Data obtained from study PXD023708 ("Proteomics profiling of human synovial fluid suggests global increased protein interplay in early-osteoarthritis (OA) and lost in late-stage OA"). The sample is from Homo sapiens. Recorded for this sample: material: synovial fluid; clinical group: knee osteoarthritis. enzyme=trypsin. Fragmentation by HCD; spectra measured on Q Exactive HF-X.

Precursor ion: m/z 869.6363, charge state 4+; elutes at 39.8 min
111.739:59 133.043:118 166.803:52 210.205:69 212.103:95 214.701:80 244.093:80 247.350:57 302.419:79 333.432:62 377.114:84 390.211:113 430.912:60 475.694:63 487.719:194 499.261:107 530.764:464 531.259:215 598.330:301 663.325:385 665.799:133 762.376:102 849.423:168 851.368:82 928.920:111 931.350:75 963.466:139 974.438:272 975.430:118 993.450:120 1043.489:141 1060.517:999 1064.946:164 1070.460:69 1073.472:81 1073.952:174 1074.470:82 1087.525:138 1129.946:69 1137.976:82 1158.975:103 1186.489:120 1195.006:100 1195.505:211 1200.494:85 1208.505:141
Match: ANK(+57.02)QVC(+57.02)TDINEC(+57.02)ETGQHNC(+57.02)VPNSVC(+57.02)INTR [0.65]; else (+57.02)-ANKQVC(+57.02)TDINEC(+57.02)ETGQHNC(+57.02)VPNSVC(+57.02)INTR [0.05]
The doubt is over which residue is modified.
Neutral mass: 3474.516 Da
Labelled peaks, assuming the first: [(133.043, "Imm-C(cam)"), (212.103, "PN internal"), (244.093, "NE internal"), (377.114, "C(+57.02)TD internal"), (390.211, "y3"), (487.719, "b8(2+)"), (499.261, "b4"), (530.764, "y9(2+)"), (598.330, "b5"), (663.325, "y5"), (665.799, "b11(2+)"), (849.423, "y7"), (928.920, "y16(2+)"), (963.466, "y8"), (974.438, "b8"), (993.450, "y17(2+)"), (1043.489, "y9-NH3"), (1060.517, "y9"), (1064.946, "y18-NH3(2+)"), (1070.460, "b18-NH3(2+)"), (1073.472, "y18(2+)"), (1087.525, "b9"), (1137.976, "y19(2+)"), (1158.975, "b19(2+)"), (1186.489, "y20-NH3(2+)"), (1195.006, "y20(2+)"), (1195.505, "y20(2+) M+1"), (1208.505, "b20(2+)")]